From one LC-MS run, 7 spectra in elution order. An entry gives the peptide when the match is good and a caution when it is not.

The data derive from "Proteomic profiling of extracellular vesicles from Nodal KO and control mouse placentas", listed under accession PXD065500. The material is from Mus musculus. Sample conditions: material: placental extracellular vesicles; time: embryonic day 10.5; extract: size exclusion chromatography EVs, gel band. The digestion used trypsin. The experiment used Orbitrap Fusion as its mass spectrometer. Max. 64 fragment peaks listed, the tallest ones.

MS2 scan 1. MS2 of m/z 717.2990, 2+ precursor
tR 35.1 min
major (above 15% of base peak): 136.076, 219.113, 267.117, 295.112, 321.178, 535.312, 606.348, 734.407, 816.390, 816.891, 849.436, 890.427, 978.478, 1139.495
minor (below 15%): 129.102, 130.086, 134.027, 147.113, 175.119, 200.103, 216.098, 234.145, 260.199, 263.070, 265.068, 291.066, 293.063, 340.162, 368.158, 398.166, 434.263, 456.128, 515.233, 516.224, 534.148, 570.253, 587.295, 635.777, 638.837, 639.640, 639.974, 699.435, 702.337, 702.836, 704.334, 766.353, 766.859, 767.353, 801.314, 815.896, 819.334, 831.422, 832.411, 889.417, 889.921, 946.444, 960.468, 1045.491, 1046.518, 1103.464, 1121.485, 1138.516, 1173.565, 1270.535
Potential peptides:
  YMC[+58.0055]EN[+0.9840]QATISSK (90%)
Protein match: Albumin (Alb, P07724) | Residues: 287-298
Identified fragments: {"147.11": "y1", "234.15": "y2", "321.18": "y3", "434.26": "y4", "535.31": "y5", "606.35": "y6", "734.41": "y7", "849.44": "y8", "978.48": "y9", "1139.50": "y10", "570.25": "y10++", "1270.54": "y11", "635.78": "y11++", "295.11": "b2", "456.13": "b3", "129.10": "y1-H2O", "130.09": "y1-NH3", "831.42": "y8-H2O", "832.41": "y8-NH3", "960.47": "y9-H2O", "1121.49": "y10-H2O", "267.12": "a2", "200.10": "internal-QA", "263.07": "internal-C[+58.0055]E-CO", "265.07": "internal-MC[+58.0055]-CO", "291.07": "internal-C[+58.0055]E", "293.06": "internal-MC[+58.0055]", "534.15": "internal-C[+58.0055]EN[+0.9840]Q", "136.08": "Y immonium"}

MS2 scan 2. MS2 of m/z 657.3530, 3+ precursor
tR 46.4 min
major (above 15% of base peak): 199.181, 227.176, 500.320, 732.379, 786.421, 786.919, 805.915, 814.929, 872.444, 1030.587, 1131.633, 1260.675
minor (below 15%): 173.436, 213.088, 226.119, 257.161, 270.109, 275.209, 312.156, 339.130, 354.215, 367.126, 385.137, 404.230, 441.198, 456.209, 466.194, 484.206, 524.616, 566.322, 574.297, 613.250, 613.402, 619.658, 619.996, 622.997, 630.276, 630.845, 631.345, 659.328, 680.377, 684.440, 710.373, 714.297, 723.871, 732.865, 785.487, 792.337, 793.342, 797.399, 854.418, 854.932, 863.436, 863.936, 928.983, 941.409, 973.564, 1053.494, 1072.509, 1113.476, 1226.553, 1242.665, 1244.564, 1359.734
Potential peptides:
  LLN[+0.9840]GPDVETGTSTAIPQKK (65%)
Identified fragments: {"275.21": "y2", "500.32": "y4", "613.40": "y5", "684.44": "y6", "785.49": "y7", "973.56": "y9", "1030.59": "y10", "1131.63": "y11", "566.32": "y11++", "1260.68": "y12", "630.85": "y12++", "1359.73": "y13", "680.38": "y13++", "786.42": "y15++", "814.93": "y16++", "872.44": "y17++", "928.98": "y18++", "619.66": "y18+++", "227.18": "b2", "710.37": "b7", "1242.67": "y12-H2O", "805.92": "y16-H2O++", "863.44": "y17-H2O++", "863.94": "y17-NH3++", "199.18": "a2", "213.09": "internal-PD", "226.12": "internal-PQ", "257.16": "internal-QK", "270.11": "internal-N[+0.9840]GP", "312.16": "internal-PDV", "354.22": "internal-PQK", "385.14": "internal-N[+0.9840]GPD", "441.20": "internal-PDVE", "620.00": "y18+++ iso1", "631.35": "y12++ iso1", "786.92": "y15++ iso1"}

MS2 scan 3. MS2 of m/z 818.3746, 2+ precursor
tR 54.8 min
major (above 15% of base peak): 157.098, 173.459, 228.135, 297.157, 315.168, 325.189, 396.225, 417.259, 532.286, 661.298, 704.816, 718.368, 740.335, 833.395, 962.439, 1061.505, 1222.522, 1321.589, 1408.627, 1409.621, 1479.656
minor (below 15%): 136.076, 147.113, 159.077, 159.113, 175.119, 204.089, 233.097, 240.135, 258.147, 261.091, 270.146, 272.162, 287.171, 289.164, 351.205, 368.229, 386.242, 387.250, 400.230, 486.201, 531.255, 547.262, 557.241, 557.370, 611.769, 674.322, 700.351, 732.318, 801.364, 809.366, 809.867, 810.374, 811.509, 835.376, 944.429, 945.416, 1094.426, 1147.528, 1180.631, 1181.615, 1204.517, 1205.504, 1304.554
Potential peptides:
  GVASVC[+58.0055]VEDWN[+0.9840]NRK (90%)
Protein match: Immunoglobulin heavy constant mu (Ighm, P01872) | Residues: 287-300
Identified fragments: {"147.11": "y1", "417.26": "y3", "532.29": "y4", "718.37": "y5", "833.40": "y6", "962.44": "y7", "1061.51": "y8", "531.26": "y8++", "1222.52": "y9", "611.77": "y9++", "1321.59": "y10", "661.30": "y10++", "1408.63": "y11", "704.82": "y11++", "1479.66": "y12", "740.34": "y12++", "157.10": "b2", "228.14": "b3", "315.17": "b4", "674.32": "b7", "400.23": "y3-NH3", "944.43": "y7-H2O", "945.42": "y7-NH3", "1204.52": "y9-H2O", "1205.50": "y9-NH3", "1304.55": "y10-NH3", "297.16": "b4-H2O", "396.23": "b5-H2O", "557.24": "b6-H2O", "287.17": "a4", "809.37": "p-H2O++", "809.87": "p-NH3++", "159.08": "internal-AS", "233.10": "internal-VC[+58.0055]-CO", "240.14": "internal-VAS-H2O", "258.15": "internal-VAS", "261.09": "internal-VC[+58.0055]", "810.37": "p-NH3++ iso1", "1409.62": "y11 iso1"}

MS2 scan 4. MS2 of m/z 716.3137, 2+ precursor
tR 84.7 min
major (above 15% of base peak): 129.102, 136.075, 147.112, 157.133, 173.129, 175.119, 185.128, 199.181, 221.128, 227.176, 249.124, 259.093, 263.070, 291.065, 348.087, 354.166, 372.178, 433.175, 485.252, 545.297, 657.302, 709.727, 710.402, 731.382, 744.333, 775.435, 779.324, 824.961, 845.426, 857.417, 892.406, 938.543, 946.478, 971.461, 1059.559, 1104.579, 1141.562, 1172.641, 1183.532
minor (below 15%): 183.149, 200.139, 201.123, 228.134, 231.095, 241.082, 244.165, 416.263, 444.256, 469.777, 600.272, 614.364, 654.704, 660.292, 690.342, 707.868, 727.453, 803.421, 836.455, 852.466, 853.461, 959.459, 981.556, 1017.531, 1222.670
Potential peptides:
  C[+58.0055]EGINISGN[+0.9840]FYR (90%)
Identified fragments: {"175.12": "y1", "485.25": "y3", "657.30": "y5", "744.33": "y6", "857.42": "y7", "971.46": "y8", "1141.56": "y10", "291.07": "b2", "348.09": "b3", "263.07": "a2", "136.08": "Y immonium"}

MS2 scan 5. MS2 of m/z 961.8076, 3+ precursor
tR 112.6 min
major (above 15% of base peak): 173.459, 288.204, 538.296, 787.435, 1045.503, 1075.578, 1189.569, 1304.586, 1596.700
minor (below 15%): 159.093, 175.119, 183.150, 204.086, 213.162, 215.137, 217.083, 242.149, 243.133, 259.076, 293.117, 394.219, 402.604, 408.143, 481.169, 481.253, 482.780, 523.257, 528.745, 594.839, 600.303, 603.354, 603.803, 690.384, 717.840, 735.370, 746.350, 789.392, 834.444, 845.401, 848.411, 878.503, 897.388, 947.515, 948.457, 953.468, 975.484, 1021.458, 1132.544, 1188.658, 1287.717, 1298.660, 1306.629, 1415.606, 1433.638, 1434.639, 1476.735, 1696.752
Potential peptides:
  LSYKDQVLQLVYEN[+0.9840]GSPC[+58.0055]PSLSDLR (90%)
Protein match: Cation-independent mannose-6-phosphate receptor (Igf2r, Q07113) | Residues: 1574-1598
Identified fragments: {"175.12": "y1", "288.20": "y2", "603.35": "y5", "690.38": "y6", "787.44": "y7", "394.22": "y7++", "948.46": "y8", "1045.50": "y9", "523.26": "y9++", "1132.54": "y10", "1189.57": "y11", "1304.59": "y12", "1433.64": "y13", "1596.70": "y14", "848.41": "y15++", "735.37": "b6", "834.44": "b7", "947.52": "b8", "1075.58": "b9", "538.30": "b9++", "1188.66": "b10", "594.84": "b10++", "1287.72": "b11", "1415.61": "y13-H2O", "213.16": "internal-VL", "242.15": "internal-LQ", "259.08": "internal-PC[+58.0055]", "293.12": "internal-YE", "408.14": "internal-YEN[+0.9840]", "1434.64": "y13 iso1"}

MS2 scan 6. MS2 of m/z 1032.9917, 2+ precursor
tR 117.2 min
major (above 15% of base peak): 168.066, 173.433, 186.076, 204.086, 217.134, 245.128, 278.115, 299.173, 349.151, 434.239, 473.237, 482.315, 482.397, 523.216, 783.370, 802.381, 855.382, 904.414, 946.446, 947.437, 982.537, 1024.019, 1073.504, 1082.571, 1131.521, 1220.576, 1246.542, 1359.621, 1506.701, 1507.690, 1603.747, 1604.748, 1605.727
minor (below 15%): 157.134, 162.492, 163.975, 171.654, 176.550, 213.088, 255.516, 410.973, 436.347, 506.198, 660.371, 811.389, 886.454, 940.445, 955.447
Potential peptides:
  AIGGYPFLN[+0.9840]GQYFIQC[+58.0055]SK (90%)
Protein match: Napsin-A (Napsa, O09043) | Residues: 297-314
Identified fragments: {"523.22": "y4", "783.37": "y6", "946.45": "y7", "1131.52": "y9", "1246.54": "y10", "1359.62": "y11", "1506.70": "y12", "1603.75": "y13", "802.38": "y13++", "299.17": "b4", "506.20": "y4-NH3", "157.13": "a2", "278.12": "internal-GGY", "349.15": "internal-GQY", "473.24": "internal-PFLN[+0.9840]", "947.44": "y7 iso1", "1507.69": "y12 iso1", "1604.75": "y13 iso1", "1605.73": "y13 iso2"}

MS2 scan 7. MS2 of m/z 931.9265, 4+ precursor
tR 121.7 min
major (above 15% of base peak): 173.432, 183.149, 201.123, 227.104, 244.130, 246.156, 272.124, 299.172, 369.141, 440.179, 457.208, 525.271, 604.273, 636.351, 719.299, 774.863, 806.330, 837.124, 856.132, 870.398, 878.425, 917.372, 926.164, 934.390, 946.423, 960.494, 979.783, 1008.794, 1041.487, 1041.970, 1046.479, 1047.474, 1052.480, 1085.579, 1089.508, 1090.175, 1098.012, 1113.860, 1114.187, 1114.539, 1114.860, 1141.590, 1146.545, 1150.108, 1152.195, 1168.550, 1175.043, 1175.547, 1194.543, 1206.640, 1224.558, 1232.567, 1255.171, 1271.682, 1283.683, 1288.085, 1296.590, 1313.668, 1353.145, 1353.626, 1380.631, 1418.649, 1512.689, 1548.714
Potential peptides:
  N[+0.9840]GVNALMSTMLQNGDEEKKNPAWFLQSDNEDAR as its M+1 isotope (35%)
  NGVNALMSTMLQN[+0.9840]GDEEKKNPAWFLQSDNEDAR as its M+1 isotope (35%)
  NGVNALMSTMLQNGDEEKKN[+0.9840]PAWFLQSDNEDAR as its M+1 isotope (20%)
Identified fragments (first sequence): {"246.16": "y2", "604.27": "y5", "719.30": "y6", "806.33": "y7", "934.39": "y8", "1047.47": "y9", "1194.54": "y10", "1380.63": "y11", "1548.71": "y13", "774.86": "y13++", "1146.55": "y19++", "1175.04": "y20++", "272.12": "b3", "457.21": "b5", "917.37": "y8-NH3", "369.14": "b4-NH3", "440.18": "b5-NH3", "244.13": "a3", "299.17": "internal-NAL", "1175.55": "y20++ iso1"}